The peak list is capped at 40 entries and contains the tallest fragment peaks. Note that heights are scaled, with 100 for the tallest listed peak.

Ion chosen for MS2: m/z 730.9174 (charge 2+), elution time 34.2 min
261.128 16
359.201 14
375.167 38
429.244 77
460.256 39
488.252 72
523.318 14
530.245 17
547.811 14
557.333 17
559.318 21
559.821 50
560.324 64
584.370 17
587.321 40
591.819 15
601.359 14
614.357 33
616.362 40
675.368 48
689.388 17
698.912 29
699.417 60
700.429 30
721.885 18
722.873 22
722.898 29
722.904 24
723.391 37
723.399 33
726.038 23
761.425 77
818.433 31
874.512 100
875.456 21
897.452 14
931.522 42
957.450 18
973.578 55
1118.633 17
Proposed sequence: M(ox)INIVLFGKPGAGK
ID confidence: 99%
Modifications: oxidation on M1
Calculated mass: 1459.8221 Da
Bonds covered: 8 of 13
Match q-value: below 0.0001
Labelled peaks: y5 429.244, y6 +K 557.333, y7 +G 614.357, y8 +F 761.425, y9 +L 874.512, y10 +V 973.578, b2 +M(ox)I 261.128, b3 +N 375.167, b4 +I 488.252, b5 +V 587.321, b5-CH4SO 523.318, a4 460.256, prec-CH4SO^2 698.912

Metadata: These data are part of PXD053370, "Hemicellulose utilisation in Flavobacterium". Origin (species): Flavobacterium sp. F52. The enzyme used for digestion was trypsin. What were the spectra measured on? Orbitrap Fusion.